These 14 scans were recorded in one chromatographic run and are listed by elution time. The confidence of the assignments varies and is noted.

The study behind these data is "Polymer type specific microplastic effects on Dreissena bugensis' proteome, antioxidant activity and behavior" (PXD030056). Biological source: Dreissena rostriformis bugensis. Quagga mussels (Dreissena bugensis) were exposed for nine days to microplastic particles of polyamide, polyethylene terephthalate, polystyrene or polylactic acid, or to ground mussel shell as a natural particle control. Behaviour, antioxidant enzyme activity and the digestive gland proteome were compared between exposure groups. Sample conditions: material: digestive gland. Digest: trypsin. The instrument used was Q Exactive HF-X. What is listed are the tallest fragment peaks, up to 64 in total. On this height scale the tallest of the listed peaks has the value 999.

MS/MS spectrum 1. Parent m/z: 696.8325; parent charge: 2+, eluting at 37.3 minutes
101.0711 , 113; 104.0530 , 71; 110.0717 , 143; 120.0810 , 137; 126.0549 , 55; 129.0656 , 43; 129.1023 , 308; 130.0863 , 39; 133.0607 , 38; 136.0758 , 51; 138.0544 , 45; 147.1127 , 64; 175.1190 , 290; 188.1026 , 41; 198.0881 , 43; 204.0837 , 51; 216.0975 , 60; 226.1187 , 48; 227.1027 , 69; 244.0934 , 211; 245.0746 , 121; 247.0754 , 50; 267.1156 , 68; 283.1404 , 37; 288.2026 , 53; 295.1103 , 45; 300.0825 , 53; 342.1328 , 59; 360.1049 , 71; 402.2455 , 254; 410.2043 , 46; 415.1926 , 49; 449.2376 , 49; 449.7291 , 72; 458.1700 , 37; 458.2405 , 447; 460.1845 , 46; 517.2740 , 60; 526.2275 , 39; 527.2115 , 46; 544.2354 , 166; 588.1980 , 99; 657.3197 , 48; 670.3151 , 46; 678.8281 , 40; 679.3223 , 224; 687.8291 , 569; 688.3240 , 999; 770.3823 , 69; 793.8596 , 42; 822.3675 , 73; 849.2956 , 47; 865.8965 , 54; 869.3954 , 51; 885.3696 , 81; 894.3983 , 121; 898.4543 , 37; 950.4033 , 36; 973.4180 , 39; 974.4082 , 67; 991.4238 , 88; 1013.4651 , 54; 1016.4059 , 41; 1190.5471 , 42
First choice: not identified

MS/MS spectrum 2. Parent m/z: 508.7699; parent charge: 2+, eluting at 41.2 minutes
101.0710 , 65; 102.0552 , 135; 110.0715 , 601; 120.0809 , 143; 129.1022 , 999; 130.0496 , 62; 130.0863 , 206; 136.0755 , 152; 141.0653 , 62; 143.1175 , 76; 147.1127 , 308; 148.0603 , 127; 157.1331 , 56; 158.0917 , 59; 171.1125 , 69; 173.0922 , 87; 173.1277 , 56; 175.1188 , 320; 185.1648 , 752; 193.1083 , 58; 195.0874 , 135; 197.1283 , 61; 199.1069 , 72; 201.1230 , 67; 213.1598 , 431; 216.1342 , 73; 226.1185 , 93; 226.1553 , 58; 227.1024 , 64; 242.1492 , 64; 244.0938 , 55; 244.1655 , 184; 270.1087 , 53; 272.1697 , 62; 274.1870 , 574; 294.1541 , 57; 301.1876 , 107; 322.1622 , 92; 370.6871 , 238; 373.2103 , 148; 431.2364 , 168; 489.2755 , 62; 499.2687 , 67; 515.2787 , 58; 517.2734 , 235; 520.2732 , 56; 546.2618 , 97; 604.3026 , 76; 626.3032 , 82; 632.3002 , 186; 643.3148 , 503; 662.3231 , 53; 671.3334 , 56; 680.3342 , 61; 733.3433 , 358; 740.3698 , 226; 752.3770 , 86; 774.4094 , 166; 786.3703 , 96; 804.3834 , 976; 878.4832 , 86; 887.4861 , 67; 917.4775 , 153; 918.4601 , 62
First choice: VLATDQDVR
Confidence in the match: 0.99
Other possibilities: -
Calculated monoisotopic mass: 1015.5298 Da
Labelled peaks:
101.0710  immonium Q
158.0917  y1-NH3
175.1188  y1
185.1648  a2
213.1598  b2
274.1870  y2
517.2734  y4
632.3002  y5
733.3433  y6
786.3703  y7-H2O
804.3834  y7

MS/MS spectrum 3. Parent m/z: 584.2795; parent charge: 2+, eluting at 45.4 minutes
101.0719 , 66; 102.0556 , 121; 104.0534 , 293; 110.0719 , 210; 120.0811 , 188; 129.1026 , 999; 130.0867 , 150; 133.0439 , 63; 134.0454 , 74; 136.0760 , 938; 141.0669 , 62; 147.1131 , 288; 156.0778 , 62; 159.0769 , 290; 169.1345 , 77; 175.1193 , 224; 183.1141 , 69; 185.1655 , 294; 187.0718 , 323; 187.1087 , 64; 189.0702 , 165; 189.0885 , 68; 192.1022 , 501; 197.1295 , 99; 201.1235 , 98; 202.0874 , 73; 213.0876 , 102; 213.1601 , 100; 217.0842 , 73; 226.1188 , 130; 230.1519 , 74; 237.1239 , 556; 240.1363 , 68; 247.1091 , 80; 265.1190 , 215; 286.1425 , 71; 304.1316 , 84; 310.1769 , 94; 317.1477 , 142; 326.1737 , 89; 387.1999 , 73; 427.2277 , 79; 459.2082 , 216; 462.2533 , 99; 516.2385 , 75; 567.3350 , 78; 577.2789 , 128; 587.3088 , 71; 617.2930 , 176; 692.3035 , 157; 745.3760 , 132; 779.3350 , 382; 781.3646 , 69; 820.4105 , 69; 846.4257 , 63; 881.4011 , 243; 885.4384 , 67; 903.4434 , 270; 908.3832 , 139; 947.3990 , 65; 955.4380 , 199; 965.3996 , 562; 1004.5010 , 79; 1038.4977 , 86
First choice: YTENIDDGLK
Confidence in the match: 0.25
Other possibilities: ESEIHLHM(ox)R (confidence 0.20)
Different peptides fit this precursor.
Labelled peaks (top candidate):
102.0556  immonium E
129.1026  y1-H2O
130.0867  y1-NH3
136.0760  immonium Y
147.1131  y1
237.1239  a2
247.1091  b2-H2O
265.1190  b2
885.4384  y8-H2O
903.4434  y8
1004.5010  y9

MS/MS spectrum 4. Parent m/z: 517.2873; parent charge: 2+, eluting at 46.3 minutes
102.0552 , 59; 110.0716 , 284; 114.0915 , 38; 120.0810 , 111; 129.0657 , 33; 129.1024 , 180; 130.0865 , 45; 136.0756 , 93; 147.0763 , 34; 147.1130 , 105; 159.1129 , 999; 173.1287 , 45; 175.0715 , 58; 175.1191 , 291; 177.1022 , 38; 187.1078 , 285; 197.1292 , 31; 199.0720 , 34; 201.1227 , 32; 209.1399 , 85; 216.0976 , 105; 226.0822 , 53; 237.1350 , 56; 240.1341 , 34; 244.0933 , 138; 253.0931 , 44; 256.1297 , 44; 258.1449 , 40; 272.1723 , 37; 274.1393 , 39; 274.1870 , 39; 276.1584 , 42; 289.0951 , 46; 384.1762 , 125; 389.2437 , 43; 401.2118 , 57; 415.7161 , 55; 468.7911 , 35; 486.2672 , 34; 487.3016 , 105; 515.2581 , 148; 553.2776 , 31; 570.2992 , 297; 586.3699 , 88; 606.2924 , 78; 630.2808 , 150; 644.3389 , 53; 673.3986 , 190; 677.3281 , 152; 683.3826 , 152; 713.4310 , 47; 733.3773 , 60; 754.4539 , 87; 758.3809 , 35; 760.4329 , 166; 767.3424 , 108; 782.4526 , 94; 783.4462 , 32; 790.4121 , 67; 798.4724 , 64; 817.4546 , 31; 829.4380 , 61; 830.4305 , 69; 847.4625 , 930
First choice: no confident match
Several fragments fit a peptide of similar m/z: RQGIDLVHDNPER, charge 3, m/z 516.93; its peaks: y1 175.1191, y3 401.2118, y4 515.2581, b5 570.2992, y5 630.2808, b6 683.3826, y6 767.3424, b7 782.4526

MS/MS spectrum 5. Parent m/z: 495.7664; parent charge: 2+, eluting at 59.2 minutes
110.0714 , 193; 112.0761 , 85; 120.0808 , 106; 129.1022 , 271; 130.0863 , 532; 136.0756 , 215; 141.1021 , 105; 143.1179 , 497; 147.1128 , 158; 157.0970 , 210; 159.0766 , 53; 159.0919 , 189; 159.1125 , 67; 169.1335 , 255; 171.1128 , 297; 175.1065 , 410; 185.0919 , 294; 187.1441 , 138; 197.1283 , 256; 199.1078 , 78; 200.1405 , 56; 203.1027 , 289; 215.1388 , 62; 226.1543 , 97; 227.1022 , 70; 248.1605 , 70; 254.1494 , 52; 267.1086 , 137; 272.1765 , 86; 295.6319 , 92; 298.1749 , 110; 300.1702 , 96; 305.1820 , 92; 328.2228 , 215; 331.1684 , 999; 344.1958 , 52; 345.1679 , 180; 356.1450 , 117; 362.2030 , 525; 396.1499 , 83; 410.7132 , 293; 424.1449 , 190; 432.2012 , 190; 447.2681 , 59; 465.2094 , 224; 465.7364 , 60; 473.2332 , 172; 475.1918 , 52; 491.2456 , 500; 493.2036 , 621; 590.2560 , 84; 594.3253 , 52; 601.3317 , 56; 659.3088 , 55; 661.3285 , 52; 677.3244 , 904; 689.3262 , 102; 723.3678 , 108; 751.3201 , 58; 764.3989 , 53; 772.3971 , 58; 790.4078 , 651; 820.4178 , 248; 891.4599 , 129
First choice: VMIGVTENK
Confidence in the match: 0.30
Other possibilities: KTNERTNK (confidence 0.10)
Different peptides fit this precursor.
Labelled peaks (top candidate):
129.1022  y1-H2O
130.0863  y1-NH3
147.1128  y1
344.1958  b3
473.2332  y4-H2O
491.2456  y4
601.3317  b6
891.4599  y8
Likely also present: TTLWEGGTK, charge 2, m/z 496.76; its peaks: b2 203.1027, y2 248.1605, y3 305.1820, y4 362.2030, y6 677.3244, y7 790.4078

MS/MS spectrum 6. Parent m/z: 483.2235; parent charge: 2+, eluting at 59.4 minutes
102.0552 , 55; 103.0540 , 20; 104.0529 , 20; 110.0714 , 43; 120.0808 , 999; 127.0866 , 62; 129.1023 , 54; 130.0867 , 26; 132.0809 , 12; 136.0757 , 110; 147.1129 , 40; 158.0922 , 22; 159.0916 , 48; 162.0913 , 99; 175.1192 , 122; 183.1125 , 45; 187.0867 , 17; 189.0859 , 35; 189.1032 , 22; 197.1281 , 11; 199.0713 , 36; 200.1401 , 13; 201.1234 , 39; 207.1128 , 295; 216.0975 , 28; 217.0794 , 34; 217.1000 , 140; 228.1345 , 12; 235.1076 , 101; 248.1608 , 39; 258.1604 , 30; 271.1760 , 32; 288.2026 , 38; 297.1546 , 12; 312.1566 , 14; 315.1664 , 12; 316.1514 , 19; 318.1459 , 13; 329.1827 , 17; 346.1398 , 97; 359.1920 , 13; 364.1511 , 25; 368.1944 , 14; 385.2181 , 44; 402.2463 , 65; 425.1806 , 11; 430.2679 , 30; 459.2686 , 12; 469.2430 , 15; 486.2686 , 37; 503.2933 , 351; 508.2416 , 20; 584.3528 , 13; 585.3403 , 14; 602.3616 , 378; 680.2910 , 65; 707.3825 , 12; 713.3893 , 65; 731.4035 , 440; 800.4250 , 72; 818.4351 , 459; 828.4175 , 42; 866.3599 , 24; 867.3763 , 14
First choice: VWGDMETK
Confidence in the match: 0.80
Other possibilities: -
Labelled peaks:
102.0552  immonium E
104.0529  immonium M
129.1023  y1-H2O
130.0867  y1-NH3
147.1129  y1
159.0916  immonium W
248.1608  y2
258.1604  a2
359.1920  y3-H2O
425.1806  y7-NH3^2+
508.2416  y4
680.2910  y6
866.3599  y7
Likely also present: FSEVTNLR, charge 2, m/z 483.26; its peaks: y1 175.1192, b2 235.1076, y2 288.2026, b3 364.1511, y3 402.2463, y4 503.2933, y5 602.3616, y6 731.4035, y7 818.4351

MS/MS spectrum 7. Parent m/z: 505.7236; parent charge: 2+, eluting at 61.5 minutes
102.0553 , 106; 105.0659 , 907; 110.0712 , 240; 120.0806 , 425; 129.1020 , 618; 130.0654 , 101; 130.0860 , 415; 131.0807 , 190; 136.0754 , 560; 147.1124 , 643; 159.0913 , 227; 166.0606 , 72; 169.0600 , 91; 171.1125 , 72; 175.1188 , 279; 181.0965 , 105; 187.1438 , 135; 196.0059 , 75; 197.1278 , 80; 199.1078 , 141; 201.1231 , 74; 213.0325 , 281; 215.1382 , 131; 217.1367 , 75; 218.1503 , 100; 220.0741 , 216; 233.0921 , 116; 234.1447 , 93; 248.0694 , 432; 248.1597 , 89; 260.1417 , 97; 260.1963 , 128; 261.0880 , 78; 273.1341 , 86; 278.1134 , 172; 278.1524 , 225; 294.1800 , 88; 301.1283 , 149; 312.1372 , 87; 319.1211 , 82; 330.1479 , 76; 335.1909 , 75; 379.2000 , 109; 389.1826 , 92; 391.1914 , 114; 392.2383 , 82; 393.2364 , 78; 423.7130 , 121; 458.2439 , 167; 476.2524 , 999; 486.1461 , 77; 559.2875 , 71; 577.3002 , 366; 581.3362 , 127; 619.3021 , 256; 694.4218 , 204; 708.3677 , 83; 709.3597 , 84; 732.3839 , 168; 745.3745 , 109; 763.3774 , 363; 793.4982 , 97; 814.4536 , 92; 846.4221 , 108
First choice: SC(cam)WTPTMK
Confidence in the match: 0.99
Other possibilities: -
Calculated monoisotopic mass: 1009.4361 Da
Labelled peaks:
129.1020  y1-H2O
130.0860  y1-NH3
147.1124  y1
159.0913  immonium W
220.0741  a2
248.0694  b2
260.1417  y2-H2O
278.1524  y2
312.1372  int. PTM-H2O
330.1479  int. PTM
379.2000  y3
458.2439  y4-H2O
476.2524  y4
559.2875  y5-H2O
577.3002  y5
745.3745  y6-H2O
763.3774  y6

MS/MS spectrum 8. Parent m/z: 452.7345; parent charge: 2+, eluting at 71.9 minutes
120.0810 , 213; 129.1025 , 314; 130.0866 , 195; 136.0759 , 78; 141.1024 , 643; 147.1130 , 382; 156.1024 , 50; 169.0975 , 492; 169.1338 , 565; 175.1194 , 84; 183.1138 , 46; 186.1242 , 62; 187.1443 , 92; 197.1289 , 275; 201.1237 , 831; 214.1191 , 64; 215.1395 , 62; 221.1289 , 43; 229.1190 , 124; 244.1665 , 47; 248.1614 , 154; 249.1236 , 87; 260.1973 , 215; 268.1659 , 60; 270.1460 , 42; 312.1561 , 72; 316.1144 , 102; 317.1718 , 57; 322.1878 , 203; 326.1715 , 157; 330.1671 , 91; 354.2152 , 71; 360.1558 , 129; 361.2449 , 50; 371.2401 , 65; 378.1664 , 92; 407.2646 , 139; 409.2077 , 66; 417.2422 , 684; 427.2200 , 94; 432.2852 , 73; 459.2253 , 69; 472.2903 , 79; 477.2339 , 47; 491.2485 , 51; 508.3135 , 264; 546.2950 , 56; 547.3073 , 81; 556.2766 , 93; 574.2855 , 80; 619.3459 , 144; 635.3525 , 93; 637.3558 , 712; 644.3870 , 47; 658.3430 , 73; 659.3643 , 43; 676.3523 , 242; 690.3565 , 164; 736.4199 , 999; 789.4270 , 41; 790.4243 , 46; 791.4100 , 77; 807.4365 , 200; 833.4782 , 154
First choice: DIEDALTK
Confidence in the match: 0.99
Other possibilities: -
Calculated monoisotopic mass: 903.4549 Da
Labelled peaks:
129.1025  y1-H2O
130.0866  y1-NH3
147.1130  y1
201.1237  a2
229.1190  b2
248.1614  y2
316.1144  int. EDA
330.1671  a3
361.2449  y3
432.2852  y4
547.3073  y5
658.3430  y6-H2O
676.3523  y6
789.4270  y7

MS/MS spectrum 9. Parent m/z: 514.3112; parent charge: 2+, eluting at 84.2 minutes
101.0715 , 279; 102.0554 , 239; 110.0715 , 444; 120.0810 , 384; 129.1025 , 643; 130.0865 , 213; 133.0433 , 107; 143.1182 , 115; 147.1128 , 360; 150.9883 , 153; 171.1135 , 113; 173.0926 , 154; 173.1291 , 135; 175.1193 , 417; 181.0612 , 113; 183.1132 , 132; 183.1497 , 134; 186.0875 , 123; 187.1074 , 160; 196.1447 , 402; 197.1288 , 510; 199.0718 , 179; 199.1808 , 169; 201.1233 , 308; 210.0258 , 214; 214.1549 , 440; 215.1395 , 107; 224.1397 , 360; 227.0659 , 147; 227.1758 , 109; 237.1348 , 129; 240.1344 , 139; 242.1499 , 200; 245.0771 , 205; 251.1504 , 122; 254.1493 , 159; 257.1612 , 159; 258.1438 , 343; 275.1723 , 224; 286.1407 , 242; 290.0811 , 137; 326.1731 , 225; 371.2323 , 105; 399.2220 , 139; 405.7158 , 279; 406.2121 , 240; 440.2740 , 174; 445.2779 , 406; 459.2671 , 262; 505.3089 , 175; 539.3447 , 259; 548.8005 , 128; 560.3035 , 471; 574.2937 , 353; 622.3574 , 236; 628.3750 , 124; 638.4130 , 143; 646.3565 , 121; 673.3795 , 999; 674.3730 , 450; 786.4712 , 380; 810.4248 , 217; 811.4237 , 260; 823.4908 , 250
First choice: QLILDGLQK
Confidence in the match: 0.98
Other possibilities: -
Calculated monoisotopic mass: 1026.6073 Da
Labelled peaks:
101.0715  a1
129.1025  y1-H2O
130.0865  y1-NH3
147.1128  y1
214.1549  a2
224.1397  b2-H2O
242.1499  b2
257.1612  y2-H2O
258.1438  y2-NH3
275.1723  y2
286.1407  int. LDG
371.2323  y3-NH3
399.2220  int. ILDG
445.2779  y4
505.3089  p-H2O^2+
560.3035  y5
622.3574  b6-H2O
786.4712  y7

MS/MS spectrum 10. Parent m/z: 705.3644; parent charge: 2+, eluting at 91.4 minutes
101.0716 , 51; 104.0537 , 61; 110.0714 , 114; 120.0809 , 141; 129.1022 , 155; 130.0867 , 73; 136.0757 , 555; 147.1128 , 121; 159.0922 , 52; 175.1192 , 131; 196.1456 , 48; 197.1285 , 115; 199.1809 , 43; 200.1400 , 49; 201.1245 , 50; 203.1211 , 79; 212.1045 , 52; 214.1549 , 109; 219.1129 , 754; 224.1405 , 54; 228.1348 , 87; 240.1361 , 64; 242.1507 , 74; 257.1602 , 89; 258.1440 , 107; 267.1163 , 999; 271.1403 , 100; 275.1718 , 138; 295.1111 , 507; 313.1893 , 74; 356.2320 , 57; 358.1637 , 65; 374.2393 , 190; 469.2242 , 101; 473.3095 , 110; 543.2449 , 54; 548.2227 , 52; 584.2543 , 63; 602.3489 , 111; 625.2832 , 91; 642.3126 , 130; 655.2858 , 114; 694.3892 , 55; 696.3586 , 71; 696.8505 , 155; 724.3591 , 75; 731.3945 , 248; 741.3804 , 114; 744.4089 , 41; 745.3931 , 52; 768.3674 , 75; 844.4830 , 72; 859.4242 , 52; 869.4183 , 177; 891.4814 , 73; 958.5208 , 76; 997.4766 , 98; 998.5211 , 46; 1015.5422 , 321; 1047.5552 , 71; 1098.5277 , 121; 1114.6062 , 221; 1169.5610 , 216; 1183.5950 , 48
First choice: unknown
Several fragments fit a peptide of similar m/z: QLATQTLADMYR, charge 2, m/z 705.86; its peaks: y1 175.1192, b2 242.1507, b3 313.1893, y3 469.2242, y5 655.2858, y6 768.3674, y7 869.4183, y8 997.4766, y9 1098.5277, y10 1169.5610

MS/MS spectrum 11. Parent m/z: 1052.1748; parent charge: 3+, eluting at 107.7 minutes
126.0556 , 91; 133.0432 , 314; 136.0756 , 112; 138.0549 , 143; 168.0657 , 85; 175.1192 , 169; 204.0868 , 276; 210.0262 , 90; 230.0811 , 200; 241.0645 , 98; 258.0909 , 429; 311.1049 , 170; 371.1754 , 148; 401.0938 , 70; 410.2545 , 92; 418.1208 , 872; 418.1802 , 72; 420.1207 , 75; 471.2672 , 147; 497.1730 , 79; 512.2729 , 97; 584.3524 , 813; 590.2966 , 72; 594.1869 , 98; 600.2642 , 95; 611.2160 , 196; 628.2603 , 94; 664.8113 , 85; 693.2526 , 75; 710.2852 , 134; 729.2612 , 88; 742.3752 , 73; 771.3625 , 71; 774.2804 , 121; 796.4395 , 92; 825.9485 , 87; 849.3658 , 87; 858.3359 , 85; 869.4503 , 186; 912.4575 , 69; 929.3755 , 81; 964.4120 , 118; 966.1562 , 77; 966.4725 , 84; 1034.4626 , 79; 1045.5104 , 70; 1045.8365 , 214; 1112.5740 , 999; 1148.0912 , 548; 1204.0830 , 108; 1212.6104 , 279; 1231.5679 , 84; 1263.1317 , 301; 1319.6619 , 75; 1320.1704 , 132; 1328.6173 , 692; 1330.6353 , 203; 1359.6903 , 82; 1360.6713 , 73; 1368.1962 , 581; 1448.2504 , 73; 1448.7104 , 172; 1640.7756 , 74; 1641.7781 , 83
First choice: not identified

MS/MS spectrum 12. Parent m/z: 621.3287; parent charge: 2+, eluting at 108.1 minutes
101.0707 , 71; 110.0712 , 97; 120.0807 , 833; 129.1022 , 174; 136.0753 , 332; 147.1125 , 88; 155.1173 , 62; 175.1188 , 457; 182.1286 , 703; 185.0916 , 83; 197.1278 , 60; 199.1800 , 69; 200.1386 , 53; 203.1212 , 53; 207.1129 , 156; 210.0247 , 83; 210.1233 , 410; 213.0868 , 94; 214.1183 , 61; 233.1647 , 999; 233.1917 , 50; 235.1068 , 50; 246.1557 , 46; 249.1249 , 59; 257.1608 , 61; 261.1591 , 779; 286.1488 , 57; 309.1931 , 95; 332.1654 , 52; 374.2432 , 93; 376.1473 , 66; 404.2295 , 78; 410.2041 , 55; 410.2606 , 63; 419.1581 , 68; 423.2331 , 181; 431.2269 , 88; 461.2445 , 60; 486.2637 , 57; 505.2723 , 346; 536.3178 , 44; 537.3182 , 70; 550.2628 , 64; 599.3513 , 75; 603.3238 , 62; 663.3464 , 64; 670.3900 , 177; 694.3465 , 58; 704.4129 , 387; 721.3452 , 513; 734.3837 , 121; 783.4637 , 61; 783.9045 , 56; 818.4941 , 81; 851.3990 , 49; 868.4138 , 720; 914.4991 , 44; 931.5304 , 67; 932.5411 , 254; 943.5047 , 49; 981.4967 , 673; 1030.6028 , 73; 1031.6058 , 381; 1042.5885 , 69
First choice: FLLFTDTTQR
Confidence in the match: 0.90
Other possibilities: -
Calculated monoisotopic mass: 1240.6452 Da
Labelled peaks:
101.0707  immonium Q
120.0807  immonium F
175.1188  y1
233.1647  a2
249.1249  int. FT
261.1591  b2
286.1488  y2-NH3
374.2432  b3
505.2723  y4
721.3452  y6
868.4138  y7
981.4967  y8

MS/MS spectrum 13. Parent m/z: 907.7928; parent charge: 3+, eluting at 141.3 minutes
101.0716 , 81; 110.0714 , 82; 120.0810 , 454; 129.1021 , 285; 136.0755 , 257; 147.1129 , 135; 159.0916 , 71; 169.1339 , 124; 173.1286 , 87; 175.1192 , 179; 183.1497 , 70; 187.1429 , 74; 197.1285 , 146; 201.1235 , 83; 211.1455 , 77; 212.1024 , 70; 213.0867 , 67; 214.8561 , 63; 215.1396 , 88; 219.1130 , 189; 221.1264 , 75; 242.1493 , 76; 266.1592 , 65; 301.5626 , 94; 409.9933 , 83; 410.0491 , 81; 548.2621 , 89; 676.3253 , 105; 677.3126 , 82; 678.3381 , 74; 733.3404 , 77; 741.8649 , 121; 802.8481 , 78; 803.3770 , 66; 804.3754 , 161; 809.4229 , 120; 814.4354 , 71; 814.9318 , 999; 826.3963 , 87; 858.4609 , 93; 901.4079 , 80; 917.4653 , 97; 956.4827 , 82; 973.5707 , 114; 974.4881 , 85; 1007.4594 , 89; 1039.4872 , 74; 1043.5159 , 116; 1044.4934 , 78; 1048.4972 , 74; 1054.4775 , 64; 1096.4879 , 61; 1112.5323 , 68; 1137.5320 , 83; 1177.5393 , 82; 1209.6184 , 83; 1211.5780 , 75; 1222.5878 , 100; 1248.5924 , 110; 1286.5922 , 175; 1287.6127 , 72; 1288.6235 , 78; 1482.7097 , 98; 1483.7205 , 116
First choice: KLAILGEQYEQSIAEMLQQQNMR
Confidence in the match: 0.90
Other possibilities: -
Calculated monoisotopic mass: 2720.3626 Da
Labelled peaks:
101.0716  immonium Q
136.0755  immonium Y
175.1192  y1
548.2621  y4
676.3253  y5
804.3754  y6
917.4653  y7
1048.4972  y8
1054.4775  y17-H2O^2+
1177.5393  y9
1248.5924  y10
1288.6235  y22-NH3^2+

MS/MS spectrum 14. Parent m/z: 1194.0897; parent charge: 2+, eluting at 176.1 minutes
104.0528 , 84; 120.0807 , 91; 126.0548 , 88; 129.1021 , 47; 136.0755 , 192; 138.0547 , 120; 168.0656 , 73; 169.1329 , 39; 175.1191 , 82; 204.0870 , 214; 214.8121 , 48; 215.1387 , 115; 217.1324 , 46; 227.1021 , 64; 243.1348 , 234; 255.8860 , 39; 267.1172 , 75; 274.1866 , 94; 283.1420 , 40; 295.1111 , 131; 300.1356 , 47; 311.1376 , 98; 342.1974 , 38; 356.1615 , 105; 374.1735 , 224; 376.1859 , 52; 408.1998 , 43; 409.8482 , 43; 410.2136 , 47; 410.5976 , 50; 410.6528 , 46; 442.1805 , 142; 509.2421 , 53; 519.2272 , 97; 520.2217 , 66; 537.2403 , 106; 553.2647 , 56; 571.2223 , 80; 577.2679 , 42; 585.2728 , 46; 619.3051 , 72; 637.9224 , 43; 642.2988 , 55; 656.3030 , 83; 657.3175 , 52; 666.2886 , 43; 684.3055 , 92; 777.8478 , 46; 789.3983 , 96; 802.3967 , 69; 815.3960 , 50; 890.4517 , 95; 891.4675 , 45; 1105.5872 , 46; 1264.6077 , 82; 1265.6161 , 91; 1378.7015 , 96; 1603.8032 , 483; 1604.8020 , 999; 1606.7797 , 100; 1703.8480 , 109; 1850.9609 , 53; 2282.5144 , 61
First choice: unassigned
Several fragments fit a peptide of similar m/z: EIMYFVPELC(cam)TLTGLSEEVR, charge 2, m/z 1193.59; its peaks: y1 175.1191, b2 243.1348, y2 274.1866, b3 374.1735, b4 537.2403, y5 619.3051, b5 684.3055, y8 890.4517, y14 1603.8032